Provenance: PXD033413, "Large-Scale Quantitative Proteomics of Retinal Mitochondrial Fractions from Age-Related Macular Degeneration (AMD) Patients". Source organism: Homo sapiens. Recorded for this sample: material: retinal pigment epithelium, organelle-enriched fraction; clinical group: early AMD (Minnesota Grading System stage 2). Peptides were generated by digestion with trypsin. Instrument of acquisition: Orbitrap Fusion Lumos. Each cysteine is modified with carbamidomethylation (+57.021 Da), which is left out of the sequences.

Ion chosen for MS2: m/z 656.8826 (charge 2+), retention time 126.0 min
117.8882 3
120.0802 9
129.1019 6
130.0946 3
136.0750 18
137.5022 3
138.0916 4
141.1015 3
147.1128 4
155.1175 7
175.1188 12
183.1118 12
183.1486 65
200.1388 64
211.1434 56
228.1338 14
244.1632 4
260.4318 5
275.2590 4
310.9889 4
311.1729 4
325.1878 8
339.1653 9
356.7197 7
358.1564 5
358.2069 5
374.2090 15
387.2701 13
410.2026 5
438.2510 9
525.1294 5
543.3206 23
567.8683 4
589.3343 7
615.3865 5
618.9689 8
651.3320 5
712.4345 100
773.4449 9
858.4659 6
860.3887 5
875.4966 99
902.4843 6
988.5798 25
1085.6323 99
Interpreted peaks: 175.1188 [y1 +R], 387.2701 [y3 +IV], 615.3865 [y5 +LD], 712.4345 [y6 +P], 356.7197 [y6^2+], 875.4966 [y7 +Y], 438.2510 [y7^2+], 988.5798 [y8 +I], 1085.6323 [y9 +P], 543.3206 [y9^2+], 228.1338 [b2 +NL], 325.1878 [b3 +P], 858.4659 [y7-NH3], 200.1388 [a2], 183.1486 [int LP-CO], 211.1434 [int LP], 374.2090 [int PIY], 136.0750 [imm. Y]
Peptide: NLPIYPLDIVR, very strong, 99%
Modified residues: none
Calculated monoisotopic mass: 1311.7551 Da
Precursor error: -3.4 ppm
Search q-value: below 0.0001
Observed mass: 1311.751 Da
Residues whose order the peaks leave open: N1-L2, L7-D8, I9-V10